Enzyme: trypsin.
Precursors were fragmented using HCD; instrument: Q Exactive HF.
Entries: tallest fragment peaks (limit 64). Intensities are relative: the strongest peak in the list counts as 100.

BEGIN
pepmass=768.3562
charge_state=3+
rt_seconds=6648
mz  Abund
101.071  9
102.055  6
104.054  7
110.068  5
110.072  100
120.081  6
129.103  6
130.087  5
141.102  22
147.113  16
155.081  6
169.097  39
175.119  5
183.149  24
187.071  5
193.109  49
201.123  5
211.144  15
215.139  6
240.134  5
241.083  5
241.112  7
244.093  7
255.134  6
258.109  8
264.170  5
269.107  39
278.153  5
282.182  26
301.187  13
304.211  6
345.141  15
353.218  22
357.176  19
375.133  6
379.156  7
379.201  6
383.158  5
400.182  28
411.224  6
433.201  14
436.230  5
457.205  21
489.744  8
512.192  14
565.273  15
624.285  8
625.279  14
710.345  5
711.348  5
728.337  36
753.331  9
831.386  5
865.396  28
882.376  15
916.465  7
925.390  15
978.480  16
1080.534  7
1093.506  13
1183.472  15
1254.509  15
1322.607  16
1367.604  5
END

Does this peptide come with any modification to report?
None to report.

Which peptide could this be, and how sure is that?
HMQDLQEVTQDLHYENFR - very strong

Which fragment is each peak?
{"175.119": "y1", "436.230": "y3", "565.273": "y4", "728.337": "y5", "865.396": "y6", "433.201": "y6^2+", "978.480": "y7", "489.744": "y7^2+", "1093.506": "y8", "1322.607": "y10", "711.348": "y11^2+", "269.107": "b2", "512.192": "b4", "625.279": "b5", "753.331": "b6", "882.376": "b7", "831.386": "y13-NH3^2+", "379.156": "b3-H2O", "241.112": "a2", "201.123": "int VT", "244.093": "int QD", "258.109": "int QE", "345.141": "int TQD", "357.176": "int QDL", "375.133": "int MQD", "101.071": "immonium Q", "102.055": "immonium E", "104.054": "immonium M", "110.072": "immonium H", "120.081": "immonium F"}

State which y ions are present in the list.
y1, y3, y4, y5, y6, y7, y8, y10 and y11.

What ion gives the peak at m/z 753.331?
m/z 753.331: b6, the first 6 residues (HMQDLQ), charge 1+.

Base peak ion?
The ion immonium H accounts for m/z 110.072: the immonium ion of histidine.

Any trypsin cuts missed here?
No missed cleavages.